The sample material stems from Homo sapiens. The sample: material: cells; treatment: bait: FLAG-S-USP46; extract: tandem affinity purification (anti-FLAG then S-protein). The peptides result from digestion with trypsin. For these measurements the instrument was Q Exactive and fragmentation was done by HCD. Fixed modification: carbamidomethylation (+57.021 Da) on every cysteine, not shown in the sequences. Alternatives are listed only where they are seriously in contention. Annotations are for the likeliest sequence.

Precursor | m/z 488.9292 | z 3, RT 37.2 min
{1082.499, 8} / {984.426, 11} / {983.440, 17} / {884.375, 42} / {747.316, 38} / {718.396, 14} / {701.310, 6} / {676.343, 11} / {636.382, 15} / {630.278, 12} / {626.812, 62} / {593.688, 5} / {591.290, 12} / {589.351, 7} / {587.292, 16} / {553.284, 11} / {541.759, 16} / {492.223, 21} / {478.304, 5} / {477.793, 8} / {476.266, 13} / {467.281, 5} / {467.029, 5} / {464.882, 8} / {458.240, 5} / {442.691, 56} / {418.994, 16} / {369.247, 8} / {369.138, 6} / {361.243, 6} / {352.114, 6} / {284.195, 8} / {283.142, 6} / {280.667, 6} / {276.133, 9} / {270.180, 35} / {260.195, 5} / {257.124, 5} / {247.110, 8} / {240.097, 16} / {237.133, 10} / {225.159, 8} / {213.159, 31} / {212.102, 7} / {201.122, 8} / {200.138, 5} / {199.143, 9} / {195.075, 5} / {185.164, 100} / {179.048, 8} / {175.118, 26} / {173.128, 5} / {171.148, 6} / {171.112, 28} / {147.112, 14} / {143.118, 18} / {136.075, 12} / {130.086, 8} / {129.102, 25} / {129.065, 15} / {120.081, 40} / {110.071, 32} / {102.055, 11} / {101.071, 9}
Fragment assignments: {"y1 +R": 175.118, "y6": 587.292, "y7 +C": 747.316, "y8 +H": 884.375, "y8++": 442.691, "y9 +V": 983.440, "y9++": 492.223, "y10 +V": 1082.499, "y10++": 541.759, "y11++ +V": 591.290, "y12++ +A": 626.812, "y13++ +V": 676.343, "b2 +LV": 213.159, "b3 +A": 284.195, "y5-NH3++": 257.124, "a2": 185.164, "internal-VA-CO": 143.118, "internal-VA": 171.112, "internal-VV-CO": 171.148, "internal-VV": 199.143, "internal-PN": 212.102, "internal-VH": 237.133, "internal-VAV": 270.180, "internal-VAVV": 369.247, "immonium H": 110.071}
First choice: LVAVVVHCGSGPNR (confidence 0.99)
Mods: only the fixed ones; Elemental formula: C62H105N21O18S; Precursor error: -0.6 ppm; Backbone bonds with an ion: 9 of 13; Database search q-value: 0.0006; Residues whose order the peaks leave open: G9-N13